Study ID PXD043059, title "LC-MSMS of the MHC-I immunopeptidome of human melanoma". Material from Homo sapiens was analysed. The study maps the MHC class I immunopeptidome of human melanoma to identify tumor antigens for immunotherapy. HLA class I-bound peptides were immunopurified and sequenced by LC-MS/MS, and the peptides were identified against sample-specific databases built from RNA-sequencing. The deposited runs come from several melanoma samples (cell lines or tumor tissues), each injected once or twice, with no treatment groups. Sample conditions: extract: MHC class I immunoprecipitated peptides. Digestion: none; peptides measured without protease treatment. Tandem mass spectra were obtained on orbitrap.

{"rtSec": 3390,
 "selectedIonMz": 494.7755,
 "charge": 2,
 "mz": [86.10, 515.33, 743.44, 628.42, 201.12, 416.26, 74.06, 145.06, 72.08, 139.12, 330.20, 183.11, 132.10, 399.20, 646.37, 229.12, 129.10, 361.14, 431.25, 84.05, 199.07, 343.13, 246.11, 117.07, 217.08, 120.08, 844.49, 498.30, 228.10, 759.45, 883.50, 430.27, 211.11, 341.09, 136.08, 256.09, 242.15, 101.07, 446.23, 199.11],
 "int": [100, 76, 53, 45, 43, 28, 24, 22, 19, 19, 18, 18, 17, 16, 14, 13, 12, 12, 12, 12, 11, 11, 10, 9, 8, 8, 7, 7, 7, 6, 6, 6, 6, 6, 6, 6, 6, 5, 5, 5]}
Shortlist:
1) SGTDIVRQI | 0.99
Calculated mass: 987.5349 Da
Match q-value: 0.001
Source protein: E3 ubiquitin-protein ligase DZIP3 (DZIP3, Q86Y13)
Species: Homo sapiens
Neutral mass: 987.536 Da
Matched peaks: imm. V 72.08, imm. T 74.06, imm. Q-17 84.05, imm. L/I 86.10, imm. Q 101.07, a2 117.07, y1 132.10, b2 145.06, internal TD-18 199.07, internal DI-28 201.12, internal TD 217.08, b3-18 228.10, internal DI 229.12, y2-18 242.15, b3 246.11, b4-18 343.13, b4 361.14, y3 416.26, y4-17 498.30, y4 515.33, y5 628.42, y6 743.44, y7 844.49, y8-18 883.50